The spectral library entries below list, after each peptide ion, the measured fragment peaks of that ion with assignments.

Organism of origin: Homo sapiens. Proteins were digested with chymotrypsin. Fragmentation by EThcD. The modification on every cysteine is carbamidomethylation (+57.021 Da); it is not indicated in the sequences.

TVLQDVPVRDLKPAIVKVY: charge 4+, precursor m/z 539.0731
173.128=6 "a_2"
175.212=4
178.317=100
178.323=9
205.097=5
212.899=4
216.121=6
229.154=10
229.864=4
253.682=4
287.184=10
293.152=4
306.145=9
311.698=4
393.225=8 "z_3"
459.292=16 "c_4"
492.296=9 "z_4"
529.727=5
533.295=5
565.341=5 "z_10++"
574.319=26 "c_5"
605.378=13 "z_5"
630.723=6 "c_17+++"
631.057=11 "c_17+++ isotope"
643.892=8
651.400=5 "y_11++"
663.747=5 "c_18+++"
664.080=8 "c_18+++ isotope"
676.415=18 "z_6"
679.405=7 "z_18+++"
698.760=8
739.938=22 "c_13++"
742.421=7
770.378=6
775.457=13 "c_14++"
778.938=8
790.985=28 "z_14++"
799.935=12
800.953=6
807.951=8
808.448=21
831.998=11 "c_15++"
848.500=17 "z_15++"
869.507=11 "c_8"
871.422=12
881.531=21 "c_16++"
889.449=6
913.026=7
917.464=5
946.079=6
969.067=9 "z_17++"
969.571=13 "z_17++ isotope"
995.114=6 "c_18++"
1016.539=6
1019.106=8
1025.609=8 "c_9"
1048.129=8
1129.673=5 "z_10"
1253.713=8 "c_11"
1344.711=8
1396.810=5
1581.970=7 "z_14+H"
1696.988=5 "z_15+H"
1763.057=7
Confidence: 99%

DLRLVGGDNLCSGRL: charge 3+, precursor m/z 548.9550
148.510=13
178.316=76
178.322=37
216.122=41
229.129=16
345.225=20 "y_3"
360.175=13
383.266=12
399.235=12
402.246=66 "c_3"
416.238=14 "z_4"
432.256=15 "y_4"
471.316=16
486.267=55
504.733=17
515.330=25 "c_4"
542.305=15
570.384=10
592.286=29 "y_5"
614.398=46 "c_5"
627.407=11
640.389=11
671.419=39 "c_6"
684.427=21
689.352=54 "z_6"
690.907=24
700.863=30 "z_13++"
708.872=14 "y_13++"
728.440=78 "c_7"
748.923=12
757.404=43 "z_14++"
765.893=100 "c_14++"
786.405=12
786.890=17
792.924=30
793.422=67
843.467=73 "c_8"
918.421=62 "z_8"
934.439=15 "y_8"
957.510=57 "c_9"
975.443=25 "z_9"
991.462=10 "y_9"
1005.509=11
1032.463=20 "z_10"
1048.483=15 "y_10"
1070.593=72 "c_10"
1096.592=13
1118.593=13
1131.531=24 "z_11"
1147.550=34 "y_11"
1230.622=46 "c_11"
1244.615=73 "z_12"
1260.631=21 "y_12"
1273.641=15
1317.652=12 "c_12"
1374.676=71 "c_13"
1401.722=31 "z_13+H"
1414.738=13
1514.790=24
1530.769=10 "c_14"
1531.782=29
1571.813=15
1585.831=14
1586.829=44
Confidence: 99%

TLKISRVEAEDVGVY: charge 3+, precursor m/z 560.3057
148.506=3
148.510=3
165.054=8
178.314=9
178.320=30
182.081=40 "y_1"
186.765=3
306.159=3
360.260=25 "c_3"
429.332=7
437.240=8 "y_4"
473.345=18 "c_4"
499.948=11
542.257=14
552.266=6 "y_5"
630.351=9 "c_11++"
671.373=7 "b_12++"
672.464=26
679.381=17
679.884=25 "c_12++"
699.882=8 "b_13++"
708.396=43 "c_13++"
724.879=10 "z_13++"
735.924=5
749.417=100 "b_14++"
757.930=44 "c_14++"
758.432=45 "c_14++ isotope"
759.893=5
781.422=19 "z_14++"
944.590=4 "c_8"
980.457=24 "y_9"
1004.553=3
1015.622=3 "c_9"
1100.654=5
1101.660=8
1102.605=10
1118.615=4
1119.617=10
1120.539=31 "z_10"
1136.558=4 "y_10"
1144.668=23 "c_10"
1207.570=20 "z_11"
1215.682=10
1223.590=16 "y_11"
1259.694=17 "c_11"
1320.654=31 "z_12"
1336.676=4 "y_12"
1358.763=17 "c_12"
1372.776=4
1397.786=4
1399.771=5
1415.785=9 "c_13"
1416.790=19
1449.756=12 "z_13+H"
1470.839=7
1471.841=8
1481.807=5
1497.827=5 "b_14"
1498.833=22
1514.854=8 "c_14"
1515.860=18
1561.830=4 "z_14"
1562.839=19 "z_14+H"
1620.869=5
Confidence: 99%